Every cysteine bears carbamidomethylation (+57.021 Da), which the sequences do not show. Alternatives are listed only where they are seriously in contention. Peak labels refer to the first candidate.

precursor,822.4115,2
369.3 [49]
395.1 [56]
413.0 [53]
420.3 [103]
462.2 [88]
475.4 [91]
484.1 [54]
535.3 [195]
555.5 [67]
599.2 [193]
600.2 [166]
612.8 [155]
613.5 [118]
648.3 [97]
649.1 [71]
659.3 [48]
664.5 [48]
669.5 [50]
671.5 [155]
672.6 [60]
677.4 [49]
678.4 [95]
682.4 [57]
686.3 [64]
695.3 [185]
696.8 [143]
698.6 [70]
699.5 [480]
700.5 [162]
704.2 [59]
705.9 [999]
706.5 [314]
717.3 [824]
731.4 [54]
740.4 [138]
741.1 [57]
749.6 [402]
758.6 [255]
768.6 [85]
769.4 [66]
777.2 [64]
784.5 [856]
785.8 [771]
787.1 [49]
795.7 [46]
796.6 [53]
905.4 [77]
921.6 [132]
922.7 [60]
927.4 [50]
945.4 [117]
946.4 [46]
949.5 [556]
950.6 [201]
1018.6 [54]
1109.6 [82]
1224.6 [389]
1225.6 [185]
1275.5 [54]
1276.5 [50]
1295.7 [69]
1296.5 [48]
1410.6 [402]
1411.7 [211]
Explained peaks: y4 = 420.3, y5 +D = 535.3, y6 +C = 695.3, y8 +IH = 945.4, y12 = 1275.5, b3 +VLR = 369.3, b7 = 699.5, b9 +IH = 949.5, b9²⁺ = 475.4, b10 +C = 1109.6, b11 +D = 1224.6, b11²⁺ = 612.8, b12 +A = 1295.7, b12²⁺ = 648.3, b13 +D = 1410.6, b13²⁺ = 705.9, b14²⁺ +S = 749.6, y6-H2O = 677.4, y8-H2O = 927.4, b7-NH3 = 682.4, b7 13C = 700.5, y8 13C = 946.4, b9 13C = 950.6, b11 13C = 1225.6, y12 13C = 1276.5, b12 13C = 1296.5, b13 13C = 1411.7
Likeliest peptide: VLRGSSVIHCDADSK 99%
Modifications: only the fixed ones | Calculated mass: 1642.8097 Da | Share of listed intensity explained: 49% | Cleavages seen: 8 of 14 | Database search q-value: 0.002 | Source protein: C4b-binding protein alpha chain (C4BPA, P04003) | Residues: 272-286 | Species: Homo sapiens | Precursor neutral mass: 1642.808 Da | Specificity: one end was not made by the enzyme | Stretches of unproven order: V1-R3, G4-V7, I8-H9

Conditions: Sample: Homo sapiens. The sample: material: plasma; extract: pull-down eluate, SDS-PAGE gel band, trypsin and chymotrypsin in-gel digest; fraction: gel spot 14. The peptides come from proteins digested with chymotrypsin. The instrument in this experiment was LTQ Orbitrap; ions were fragmented by CID. Expect fragment mass errors of up to 0.5 m/z.